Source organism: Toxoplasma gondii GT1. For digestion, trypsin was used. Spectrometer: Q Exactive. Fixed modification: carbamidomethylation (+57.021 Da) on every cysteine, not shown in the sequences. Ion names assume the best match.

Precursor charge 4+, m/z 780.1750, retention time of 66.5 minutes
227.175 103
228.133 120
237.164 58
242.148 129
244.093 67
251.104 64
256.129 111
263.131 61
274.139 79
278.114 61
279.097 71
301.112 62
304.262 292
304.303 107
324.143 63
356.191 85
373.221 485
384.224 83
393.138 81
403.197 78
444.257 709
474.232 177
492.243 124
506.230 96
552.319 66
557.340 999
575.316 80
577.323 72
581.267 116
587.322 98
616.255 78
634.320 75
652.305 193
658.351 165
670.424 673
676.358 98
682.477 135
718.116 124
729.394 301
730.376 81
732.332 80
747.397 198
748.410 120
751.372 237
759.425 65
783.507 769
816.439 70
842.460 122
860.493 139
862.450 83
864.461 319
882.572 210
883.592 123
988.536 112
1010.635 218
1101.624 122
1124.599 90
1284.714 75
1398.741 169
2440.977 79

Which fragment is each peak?
373.221 y3 +PTR | 444.257 y4 +A | 557.340 y5 +L | 670.424 y6 +I | 783.507 y7 +L | 882.572 y8 +V | 1010.635 y9 +Q | 1284.714 y11 +NC | 1398.741 y12 +N | 274.139 b3 +TAT | 492.243 b5 +FA | 676.358 b7 +IA | 747.397 b8 +A | 860.493 b9 +L | 988.536 b10 +Q | 1101.624 b11 +L | 356.191 y3-17 | 577.323 y10-17^2 | 256.129 b3-18 | 403.197 b4-18 | 474.232 b5-18 | 587.322 b6-18 | 658.351 b7-18 | 729.394 b8-18 | 227.175 int. LI | 228.133 int. NI | 242.148 int. LQ | 251.104 int. DY-28 | 278.114 int. YN | 279.097 int. DY | 384.224 int. AALQ | 393.138 int. DYN

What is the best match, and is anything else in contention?
TATFAIAALQLIDYNINNCQVLILAPTR
Assignment confidence: 99%

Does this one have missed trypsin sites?
There are none.

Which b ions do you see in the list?
b3, b5, b7, b8, b9, b10 and b11.

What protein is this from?
RNA helicase (TGGT1_250770, A0A125YLG0), residues 90 to 117.